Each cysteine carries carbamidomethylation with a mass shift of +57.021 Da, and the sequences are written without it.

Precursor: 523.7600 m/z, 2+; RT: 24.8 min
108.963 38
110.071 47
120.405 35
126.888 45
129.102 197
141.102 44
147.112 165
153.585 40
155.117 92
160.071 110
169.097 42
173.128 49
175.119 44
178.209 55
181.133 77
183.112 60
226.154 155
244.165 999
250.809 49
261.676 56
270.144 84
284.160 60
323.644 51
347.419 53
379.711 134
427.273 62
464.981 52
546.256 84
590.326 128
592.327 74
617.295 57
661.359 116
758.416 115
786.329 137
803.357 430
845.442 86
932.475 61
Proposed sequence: [Delta:H(2)C(2)]-KEFDAADPK
Certainty: 0.80
Ions assigned:
| m/z | ion |
|---|---|
| 129.102 | y1-18 |
| 147.112 | y1 |
| 155.117 | b1 |
| 226.154 | y2-18 |
| 244.165 | y2 |
| 284.160 | b2 |
| 546.256 | b4 |
| 617.295 | b5 |
| 786.329 | b7-17 |
| 803.357 | b7 |

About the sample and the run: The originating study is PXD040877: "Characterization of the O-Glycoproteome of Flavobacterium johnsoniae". Sample: Flavobacterium johnsoniae UW101. Conditions of this sample: strain: UW101; extract: SDS-PAGE gel bands, trypsin digest. Protein digestion was performed with trypsin. Acquisition instrument: Orbitrap Fusion Lumos.